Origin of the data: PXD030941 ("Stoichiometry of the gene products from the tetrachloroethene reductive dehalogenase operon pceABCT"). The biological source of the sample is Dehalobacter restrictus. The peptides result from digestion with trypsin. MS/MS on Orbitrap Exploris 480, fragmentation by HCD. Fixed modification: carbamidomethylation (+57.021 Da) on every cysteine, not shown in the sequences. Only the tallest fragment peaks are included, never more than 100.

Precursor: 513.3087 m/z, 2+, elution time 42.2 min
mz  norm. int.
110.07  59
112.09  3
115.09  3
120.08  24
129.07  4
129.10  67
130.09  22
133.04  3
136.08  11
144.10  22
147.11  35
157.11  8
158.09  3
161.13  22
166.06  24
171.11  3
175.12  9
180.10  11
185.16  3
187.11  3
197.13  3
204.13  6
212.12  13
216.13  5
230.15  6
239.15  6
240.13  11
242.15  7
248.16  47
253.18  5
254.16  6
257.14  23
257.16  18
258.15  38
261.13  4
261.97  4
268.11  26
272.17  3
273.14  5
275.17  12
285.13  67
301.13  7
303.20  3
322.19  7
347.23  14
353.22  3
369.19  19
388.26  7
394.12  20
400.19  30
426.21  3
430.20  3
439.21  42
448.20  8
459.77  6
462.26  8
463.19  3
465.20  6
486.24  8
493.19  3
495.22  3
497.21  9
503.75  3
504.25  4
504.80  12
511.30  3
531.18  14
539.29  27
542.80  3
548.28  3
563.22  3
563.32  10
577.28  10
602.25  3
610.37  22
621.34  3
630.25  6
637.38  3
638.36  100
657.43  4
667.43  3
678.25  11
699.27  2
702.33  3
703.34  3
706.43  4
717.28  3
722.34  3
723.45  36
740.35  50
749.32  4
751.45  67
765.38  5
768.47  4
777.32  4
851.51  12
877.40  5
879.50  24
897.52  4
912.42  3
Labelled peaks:
m/z 147.11: y_1 +K
m/z 275.17: y_2 +Q
m/z 388.26: y_3 +I
m/z 657.43: y_6 +GLV
m/z 254.16: b_2 +RP
m/z 369.19: b_3 +N(+0.98)
m/z 426.21: b_4 +G
m/z 539.29: b_5 +L
m/z 638.36: b_6 +V
m/z 751.45: b_7 +I
m/z 879.50: b_8 +Q
m/z 129.10: y_1-H2O
m/z 130.09: y_1-NH3
m/z 257.16: y_2-H2O
m/z 258.15: y_2-NH3
m/z 621.34: b_6-NH3
m/z 511.30: a_5
m/z 610.37: a_6
m/z 723.45: a_7
m/z 851.51: a_8
m/z 504.80: precursor-NH3++
m/z 112.09: imm R-NH3
Sequences that fit:
  RPN(+0.98)GLVIQK (confidence 0.99)
Theoretical neutral mass: 1024.6029 Da | Bond coverage: 7 of 8 | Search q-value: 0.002 | Source protein: Gamma-glutamyl phosphate reductase (proA, A0A857DIY0) | Location: 103-111 | Taxon: Dehalobacter restrictus | Measured neutral mass: 1024.603 Da